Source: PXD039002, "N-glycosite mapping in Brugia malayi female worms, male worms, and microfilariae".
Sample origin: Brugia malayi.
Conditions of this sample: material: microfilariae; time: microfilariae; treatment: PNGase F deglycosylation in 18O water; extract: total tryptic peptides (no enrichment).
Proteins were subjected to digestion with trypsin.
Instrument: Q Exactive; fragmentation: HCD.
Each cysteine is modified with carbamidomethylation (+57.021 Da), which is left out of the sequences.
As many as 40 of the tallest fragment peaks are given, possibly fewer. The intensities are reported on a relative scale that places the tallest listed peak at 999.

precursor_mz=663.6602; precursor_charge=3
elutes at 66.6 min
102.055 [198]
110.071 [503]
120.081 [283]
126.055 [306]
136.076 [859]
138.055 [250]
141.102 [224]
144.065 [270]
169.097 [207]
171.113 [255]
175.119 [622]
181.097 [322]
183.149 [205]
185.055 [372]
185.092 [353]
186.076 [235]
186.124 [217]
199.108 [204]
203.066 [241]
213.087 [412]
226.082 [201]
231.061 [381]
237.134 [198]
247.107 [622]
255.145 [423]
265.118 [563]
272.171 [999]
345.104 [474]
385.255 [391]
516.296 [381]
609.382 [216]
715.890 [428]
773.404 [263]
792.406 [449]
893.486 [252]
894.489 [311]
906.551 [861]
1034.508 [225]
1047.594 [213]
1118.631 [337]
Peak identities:
175.119 y1
609.382 y5
906.551 y8
1118.631 y10
715.890 y13^2
773.404 y14^2
231.061 b2
345.104 b3
203.066 a2
110.071 imm H
Candidate peptides:
1. DDNVDPTNPDPSIVVHVR - 90%
Modified residues: none | Chemical formula: C84H133N25O31 | Share of listed intensity explained: 29%